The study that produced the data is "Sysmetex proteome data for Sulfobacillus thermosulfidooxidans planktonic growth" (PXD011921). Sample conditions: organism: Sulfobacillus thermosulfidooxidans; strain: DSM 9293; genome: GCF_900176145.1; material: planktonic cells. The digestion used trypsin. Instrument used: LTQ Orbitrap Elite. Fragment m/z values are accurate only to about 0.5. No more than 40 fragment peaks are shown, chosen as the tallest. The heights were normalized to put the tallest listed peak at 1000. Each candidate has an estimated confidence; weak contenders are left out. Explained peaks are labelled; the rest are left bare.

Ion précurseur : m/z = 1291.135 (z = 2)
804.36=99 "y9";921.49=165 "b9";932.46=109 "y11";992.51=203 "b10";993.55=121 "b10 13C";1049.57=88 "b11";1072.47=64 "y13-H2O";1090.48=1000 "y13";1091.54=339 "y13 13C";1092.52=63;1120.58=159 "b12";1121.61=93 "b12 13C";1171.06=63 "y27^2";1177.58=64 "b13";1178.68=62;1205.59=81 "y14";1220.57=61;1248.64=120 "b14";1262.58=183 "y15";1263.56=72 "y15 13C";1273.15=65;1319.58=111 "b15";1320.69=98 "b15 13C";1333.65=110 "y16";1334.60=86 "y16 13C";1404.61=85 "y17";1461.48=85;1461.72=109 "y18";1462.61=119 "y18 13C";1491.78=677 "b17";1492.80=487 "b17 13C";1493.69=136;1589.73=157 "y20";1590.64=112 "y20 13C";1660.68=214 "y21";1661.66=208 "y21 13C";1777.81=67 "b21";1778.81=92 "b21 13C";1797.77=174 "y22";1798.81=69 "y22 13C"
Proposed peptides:
* AAVSTLLQHAGAGAAGDGTGAGSGAGEQAK, probability 90%
Calculated monoisotopic mass: 2580.2528 Da; Share of listed intensity explained: 93%; Bonds covered: 13 of 29; Measured neutral mass: 2580.255 Da